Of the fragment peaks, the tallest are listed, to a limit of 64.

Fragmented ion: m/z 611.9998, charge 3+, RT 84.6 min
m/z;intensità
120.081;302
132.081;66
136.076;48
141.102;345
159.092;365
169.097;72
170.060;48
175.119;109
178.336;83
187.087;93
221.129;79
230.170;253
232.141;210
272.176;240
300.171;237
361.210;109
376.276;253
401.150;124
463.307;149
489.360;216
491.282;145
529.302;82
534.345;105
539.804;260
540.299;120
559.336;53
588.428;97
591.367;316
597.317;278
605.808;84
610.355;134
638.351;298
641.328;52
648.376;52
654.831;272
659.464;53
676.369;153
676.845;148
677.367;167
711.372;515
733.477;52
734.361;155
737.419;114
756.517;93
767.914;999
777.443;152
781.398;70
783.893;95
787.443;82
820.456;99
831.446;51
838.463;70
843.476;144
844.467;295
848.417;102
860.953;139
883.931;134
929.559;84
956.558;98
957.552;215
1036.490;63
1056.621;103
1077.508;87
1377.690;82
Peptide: LWLLDDSK[+229.1629]SWWR, probability 0.99
Mods: a TMT 6/10/11-plex tag on K8 | Molecular formula: C85[13C]4H129N20[15N]O21 | Calculated mass: 1832.9776 Da | Protein match: SH2/SH3 adapter protein NCK1 (NCK1, P16333) | Residues: 29-40 | Protein's organism: Homo sapiens | Neutral mass: 1832.978 Da | Order not fixed by the main ion series: S7-W11
Identified fragments:
W immonium	159.092
y1	175.119
intact tag	230.170
a2	272.176
b2	300.171
y6++	539.804
y7++	597.317
y8++	654.831
y9++	711.372
y10++	767.914
y11++	860.953

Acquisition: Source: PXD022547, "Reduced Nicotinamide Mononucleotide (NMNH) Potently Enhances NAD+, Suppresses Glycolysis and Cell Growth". Material from Homo sapiens was analysed. Conditions of this sample: material: cultured cells. Peptides were generated by digestion with trypsin. Instrument: Orbitrap Fusion Lumos (fragmentation by HCD).